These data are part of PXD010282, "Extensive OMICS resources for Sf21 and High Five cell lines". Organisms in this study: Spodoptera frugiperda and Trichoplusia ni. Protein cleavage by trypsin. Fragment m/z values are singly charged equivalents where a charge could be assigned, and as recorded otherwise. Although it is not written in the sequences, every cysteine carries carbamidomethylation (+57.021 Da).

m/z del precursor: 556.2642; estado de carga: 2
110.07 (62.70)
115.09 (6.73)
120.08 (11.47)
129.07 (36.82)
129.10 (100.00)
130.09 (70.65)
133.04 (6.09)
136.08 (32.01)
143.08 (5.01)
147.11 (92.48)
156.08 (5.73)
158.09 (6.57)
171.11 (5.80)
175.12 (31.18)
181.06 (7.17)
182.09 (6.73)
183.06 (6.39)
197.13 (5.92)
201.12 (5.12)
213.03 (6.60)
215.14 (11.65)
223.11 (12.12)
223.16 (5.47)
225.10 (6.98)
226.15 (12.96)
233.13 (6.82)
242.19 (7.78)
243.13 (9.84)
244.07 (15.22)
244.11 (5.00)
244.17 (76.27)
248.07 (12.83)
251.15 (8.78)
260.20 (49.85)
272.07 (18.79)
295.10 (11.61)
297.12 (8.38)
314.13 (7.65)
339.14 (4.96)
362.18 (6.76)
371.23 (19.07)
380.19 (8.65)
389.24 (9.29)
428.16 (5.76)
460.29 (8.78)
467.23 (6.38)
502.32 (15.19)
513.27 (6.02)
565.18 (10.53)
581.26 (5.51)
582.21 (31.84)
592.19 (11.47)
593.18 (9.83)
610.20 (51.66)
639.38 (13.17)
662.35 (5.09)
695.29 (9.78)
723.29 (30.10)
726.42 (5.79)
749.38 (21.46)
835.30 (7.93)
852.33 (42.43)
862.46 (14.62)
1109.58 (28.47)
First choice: [Gln->pyro-Glu]-QCNSHIELK
Confidence: very likely, 85%
Not ruled out: [Gln->pyro-Glu]-QCNSHLELK, long shot, 10%
Mass alone cannot separate the I and L versions.
Precursor mass error: +0.9 ppm | Share of listed intensity explained: 63%
Assigned peaks (top candidate):
ion	m/z
imm(H)	110.07
y1-H2O	129.10
y1-NH3	130.09
imm(C(cam))	133.04
y1	147.11
int(IE-CO)	215.14
int(HI-CO)	223.16
int(SH)	225.10
y2-H2O	242.19
int(IE)	243.13
a2	244.07
int(HI)	251.15
y2	260.20
b2	272.07
int(NSH)	339.14
int(HIE-H2O)	362.18
y3-H2O	371.23
int(HIE)	380.19
y3	389.24
int(SHIE)	467.23
y4	502.32
a5	582.21
b5-H2O	592.19
b5-NH3	593.18
b5	610.20
y5	639.38
a6	695.29
b6	723.29
y6	726.42
b7-NH3	835.30
b7	852.33